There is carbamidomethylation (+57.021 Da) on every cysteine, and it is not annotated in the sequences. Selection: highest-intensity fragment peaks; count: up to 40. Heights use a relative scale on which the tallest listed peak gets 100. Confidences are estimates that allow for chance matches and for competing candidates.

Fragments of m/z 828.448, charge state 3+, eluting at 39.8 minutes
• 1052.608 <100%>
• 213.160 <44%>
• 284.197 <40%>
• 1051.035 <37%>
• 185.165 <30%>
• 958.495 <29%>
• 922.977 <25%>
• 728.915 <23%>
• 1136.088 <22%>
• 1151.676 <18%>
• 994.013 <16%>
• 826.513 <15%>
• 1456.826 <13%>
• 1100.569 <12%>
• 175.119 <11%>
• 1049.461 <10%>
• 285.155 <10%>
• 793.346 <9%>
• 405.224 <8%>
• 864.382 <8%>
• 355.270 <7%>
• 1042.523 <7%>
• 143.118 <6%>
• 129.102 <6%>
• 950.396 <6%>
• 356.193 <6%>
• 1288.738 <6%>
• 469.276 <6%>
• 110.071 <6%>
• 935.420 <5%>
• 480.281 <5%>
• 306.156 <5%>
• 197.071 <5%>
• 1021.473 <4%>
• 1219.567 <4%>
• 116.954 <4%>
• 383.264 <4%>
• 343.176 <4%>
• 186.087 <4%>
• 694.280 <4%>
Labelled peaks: 175.119 -> y_1 +R | 826.513 -> y_7 | 1052.608 -> y_9 +PE | 1151.676 -> y_10 +V | 1288.738 -> y_11 +H | 1456.826 -> y_13 +PA | 728.915 -> y_13^2+ | 922.977 -> y_17^2+ | 958.495 -> y_18^2+ +A | 994.013 -> y_19^2+ +A | 1051.035 -> y_20^2+ +N | 1100.569 -> y_21^2+ +V | 1136.088 -> y_22^2+ +A | 213.160 -> b_2 +VL | 284.197 -> b_3 +A | 383.264 -> b_4 +V | 469.276 -> y_8-H2O^2+ | 1042.523 -> y_20-NH3^2+ | 480.281 -> b_5-NH3 | 185.165 -> a_2 | 355.270 -> a_4 | 186.087 -> internal NA | 285.155 -> internal AVN | 306.156 -> internal PAH | 356.193 -> internal AVNA | 405.224 -> internal PAHV | 110.071 -> H immonium
Likeliest peptide: VLAVNAAGESDPAHVPEPVLVKDR
Posterior probability: 99%
Other contenders: none
Modified residues: none | Monoisotopic mass: 2482.3180 Da | Share of listed intensity explained: 87% | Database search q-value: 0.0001 | Protein match: Titin (TTN, Q8WZ42) | Protein positions: 18116-18139

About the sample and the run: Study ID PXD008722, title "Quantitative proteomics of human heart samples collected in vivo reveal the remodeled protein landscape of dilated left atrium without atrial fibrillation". This one is from Homo sapiens. Experimental condition: material: right atrium biopsy; clinical group: mitral valve regurgitation; fraction: 10. The protein sample was treated with trypsin for digestion. Peptides were fragmented with HCD and the spectra were recorded on Q Exactive.